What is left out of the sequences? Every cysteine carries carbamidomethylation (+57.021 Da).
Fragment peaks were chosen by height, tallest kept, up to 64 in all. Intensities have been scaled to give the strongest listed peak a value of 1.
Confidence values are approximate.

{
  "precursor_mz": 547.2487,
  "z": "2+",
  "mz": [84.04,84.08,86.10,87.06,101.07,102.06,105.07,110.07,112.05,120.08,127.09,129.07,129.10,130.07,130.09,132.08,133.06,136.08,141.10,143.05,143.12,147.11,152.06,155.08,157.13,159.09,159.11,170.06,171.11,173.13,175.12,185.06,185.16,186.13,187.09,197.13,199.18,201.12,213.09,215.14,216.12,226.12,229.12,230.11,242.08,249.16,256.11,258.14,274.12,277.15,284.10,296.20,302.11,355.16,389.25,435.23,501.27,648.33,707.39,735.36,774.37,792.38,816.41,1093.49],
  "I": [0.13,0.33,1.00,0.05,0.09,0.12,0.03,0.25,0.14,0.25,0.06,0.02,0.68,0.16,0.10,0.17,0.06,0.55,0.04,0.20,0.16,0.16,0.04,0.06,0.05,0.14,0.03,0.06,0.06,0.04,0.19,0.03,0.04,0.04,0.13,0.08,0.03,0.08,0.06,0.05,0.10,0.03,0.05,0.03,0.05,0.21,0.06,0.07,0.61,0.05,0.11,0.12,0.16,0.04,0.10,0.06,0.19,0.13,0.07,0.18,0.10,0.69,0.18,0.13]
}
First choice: DWGSGSDTLR
Assignment confidence: high
Modified residues: none | Molecular formula: C45H68N14O18 | Calculated monoisotopic mass: 1092.4836 Da | Bonds covered: 5 of 9 | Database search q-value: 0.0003 | Organism: Mus musculus | Precursor neutral mass: 1092.483 Da | Residues whose order the peaks leave open: D1-W2, G5-D7, T8-L9
Fragment matches:
imm L/I: 86.10
imm W: 159.09
y1+: 175.12
a2+: 274.12
b2-H2O+: 284.10
b2+: 302.11
y3+: 389.25
y6+: 648.33
y7+: 735.36
y8-H2O+: 774.37
y8+: 792.38
p+: 1093.49

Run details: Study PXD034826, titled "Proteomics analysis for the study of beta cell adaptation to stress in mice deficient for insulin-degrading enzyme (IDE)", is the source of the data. The sample was taken from Mus musculus. enzyme=trypsin. Instrument for these spectra: timsTOF. Fragment m/z values are singly charged equivalents where a charge could be assigned, and as recorded otherwise.